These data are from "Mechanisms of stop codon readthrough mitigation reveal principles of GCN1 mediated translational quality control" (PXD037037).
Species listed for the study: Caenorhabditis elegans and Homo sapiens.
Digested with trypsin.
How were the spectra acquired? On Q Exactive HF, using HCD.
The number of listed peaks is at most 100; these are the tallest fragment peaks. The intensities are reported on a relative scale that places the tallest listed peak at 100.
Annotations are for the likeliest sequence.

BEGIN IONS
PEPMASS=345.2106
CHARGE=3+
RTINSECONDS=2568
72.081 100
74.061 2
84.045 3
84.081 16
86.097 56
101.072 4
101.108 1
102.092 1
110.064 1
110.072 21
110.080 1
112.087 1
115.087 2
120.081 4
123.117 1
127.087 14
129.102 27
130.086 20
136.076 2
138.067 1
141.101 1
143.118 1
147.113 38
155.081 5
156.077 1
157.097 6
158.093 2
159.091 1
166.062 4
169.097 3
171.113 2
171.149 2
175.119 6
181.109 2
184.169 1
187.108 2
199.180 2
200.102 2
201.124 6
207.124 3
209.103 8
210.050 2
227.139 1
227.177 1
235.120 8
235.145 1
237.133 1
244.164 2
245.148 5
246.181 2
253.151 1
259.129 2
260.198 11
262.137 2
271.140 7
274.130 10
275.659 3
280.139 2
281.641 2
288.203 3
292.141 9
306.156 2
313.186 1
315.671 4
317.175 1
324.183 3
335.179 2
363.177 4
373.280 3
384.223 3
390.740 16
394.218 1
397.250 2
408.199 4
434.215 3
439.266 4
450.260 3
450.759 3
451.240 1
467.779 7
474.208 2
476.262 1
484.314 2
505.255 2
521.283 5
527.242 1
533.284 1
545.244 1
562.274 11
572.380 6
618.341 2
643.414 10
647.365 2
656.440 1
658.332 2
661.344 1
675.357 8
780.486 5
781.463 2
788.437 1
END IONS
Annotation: 147.11 is y(1), 74.06 is y(1)²⁺, 260.20 is y(2), 373.28 is y(3), 572.38 is y(5), 643.41 is y(6), 390.74 is y(7)²⁺, 439.27 is y(8)²⁺, 467.78 is y(9)²⁺, 157.10 is b(2), 533.28 is b(6), 661.34 is b(7), 130.09 is y(1)-NH3, 484.31 is y(4)-NH3, 129.10 is a(2), 127.09 is int(GP-CO), 155.08 is int(GP), 181.11 is int(HA-CO), 199.18 is int(IL-CO), 200.10 is int(AQ), 207.12 is int(PH-CO), 209.10 is int(HA), 227.18 is int(IL), 235.12 is int(PH), 271.14 is int(AAQ), 280.14 is int(HAA), 292.14 is int(GPH), 306.16 is int(PHA), 313.19 is int(AQI), 363.18 is int(GPHA), 384.22 is int(AAQI), 408.20 is int(HAAQ), 505.26 is int(PHAAQ), 618.34 is int(PHAAQI), 72.08 is Imm-V, 84.05 is Imm-Q-NH3, 84.08 is Imm-K-NH3, 86.10 is Imm-L/I, 101.07 is Imm-Q, 101.11 is Imm-K, 110.07 is Imm-H
Likeliest peptide: VGPHAAQILK
Est. probability: 0.99
Modifications: none
Theoretical neutral mass: 1032.6080 Da
Precursor mass error: +1.9 ppm
Bond coverage: 9 of 9
Protein: Annexin (nex-3, Q27473)
Protein's organism: Caenorhabditis elegans
Order not fixed by the main ion series: none